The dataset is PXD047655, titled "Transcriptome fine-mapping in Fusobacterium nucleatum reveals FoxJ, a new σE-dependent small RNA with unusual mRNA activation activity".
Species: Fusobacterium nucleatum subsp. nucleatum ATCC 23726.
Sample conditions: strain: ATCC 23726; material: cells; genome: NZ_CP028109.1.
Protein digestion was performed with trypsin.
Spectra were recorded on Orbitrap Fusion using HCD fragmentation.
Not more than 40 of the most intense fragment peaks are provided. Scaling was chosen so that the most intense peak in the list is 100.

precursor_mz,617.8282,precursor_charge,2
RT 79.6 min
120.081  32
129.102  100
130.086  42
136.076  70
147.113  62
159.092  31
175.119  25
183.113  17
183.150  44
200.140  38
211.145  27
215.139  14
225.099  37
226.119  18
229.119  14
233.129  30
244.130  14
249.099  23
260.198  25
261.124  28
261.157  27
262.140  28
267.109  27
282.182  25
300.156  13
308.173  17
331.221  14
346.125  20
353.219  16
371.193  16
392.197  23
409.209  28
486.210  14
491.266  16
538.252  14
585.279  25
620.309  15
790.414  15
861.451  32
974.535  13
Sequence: YPLAAVEVMNK
ID confidence: confident, 99%
Elemental formula: C56H91N13O16S; Precursor mass error: -0.7 ppm; Explained intensity: 51%; Bond coverage: 8 of 10; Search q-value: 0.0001; Residues the ladder does not order: Y1-P2, A5-V6
Labelled peaks:
y1: 147.113
y2: 261.157
y3: 392.197
y4: 491.266
y5: 620.309
y7: 790.414
y8: 861.451
y9: 974.535
b2: 261.124
y1-H2O: 129.102
y1-NH3: 130.086
y2-NH3: 244.130
a2: 233.129
internal-PLA: 282.182
internal-AVE: 300.156
internal-PLAA: 353.219
internal-AAVE: 371.193
imm Y: 136.076
Probably mixed in: HSFNVLEFDK (2+), giving b2 225.099, y2 262.140, y3 409.209, b4 486.210, y4 538.252, b5 585.279